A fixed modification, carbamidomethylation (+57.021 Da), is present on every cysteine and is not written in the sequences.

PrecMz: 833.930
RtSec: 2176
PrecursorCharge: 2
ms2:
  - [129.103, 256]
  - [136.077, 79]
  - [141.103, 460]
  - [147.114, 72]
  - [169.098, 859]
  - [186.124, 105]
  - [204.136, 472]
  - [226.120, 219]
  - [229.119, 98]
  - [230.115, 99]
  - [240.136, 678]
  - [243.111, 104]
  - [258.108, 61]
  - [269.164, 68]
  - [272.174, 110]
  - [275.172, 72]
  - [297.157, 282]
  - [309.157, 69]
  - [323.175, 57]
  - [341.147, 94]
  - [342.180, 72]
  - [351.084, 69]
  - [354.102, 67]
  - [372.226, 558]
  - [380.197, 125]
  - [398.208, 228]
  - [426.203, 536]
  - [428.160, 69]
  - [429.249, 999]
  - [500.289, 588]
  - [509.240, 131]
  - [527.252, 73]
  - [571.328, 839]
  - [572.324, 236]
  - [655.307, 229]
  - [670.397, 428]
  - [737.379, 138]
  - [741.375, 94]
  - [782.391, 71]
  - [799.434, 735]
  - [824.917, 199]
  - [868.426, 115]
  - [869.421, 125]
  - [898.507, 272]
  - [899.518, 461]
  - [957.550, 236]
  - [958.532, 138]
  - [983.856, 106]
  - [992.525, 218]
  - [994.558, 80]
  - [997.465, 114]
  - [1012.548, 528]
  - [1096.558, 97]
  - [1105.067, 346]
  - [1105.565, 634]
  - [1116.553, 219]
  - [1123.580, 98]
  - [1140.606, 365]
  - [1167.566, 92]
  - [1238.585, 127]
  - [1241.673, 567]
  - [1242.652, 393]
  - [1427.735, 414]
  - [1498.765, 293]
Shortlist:
- PAAGETQNVEVAAGPAGK: 99%
Elemental formula: C70H115N21O26
Theoretical neutral mass: 1665.8322 Da
Matched intensity: 75%
Bond coverage: 16 of 17
Organism: Homo sapiens
Peak annotations:
y1+ 147.11
y2+ 204.14
y3+ 275.17
y4+ 372.23
y5+ 429.25
y6+ 500.29
y7+ 571.33
y8+ 670.40
y9+ 799.43
y10+ 898.51
y11+ 1012.55
y12+ 1140.61
y13+ 1241.67
y15+ 1427.74
y16+ 1498.77
b2+ 169.10
b3+ 240.14
b4+ 297.16
b5+ 426.20
b6+ 527.25
b7+ 655.31
b9+ 868.43
b10+ 997.47
b12+ 1167.57
y1-H2O+ 129.10
y2-H2O+ 186.12
y11-H2O+ 994.56
y12-NH3+ 1123.58
y16-NH3++ 741.38
b6-H2O+ 509.24
a2+ 141.10
a4+ 269.16
a5+ 398.21
parent-H2O++ 824.92
int(AGP) 226.12
int(VE) 229.12
int(TQ) 230.12
int(QN) 243.11
int(AGE) 258.11
int(QNV) 342.18

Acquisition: The sample was taken from Homo sapiens. Acquired with HCD fragmentation.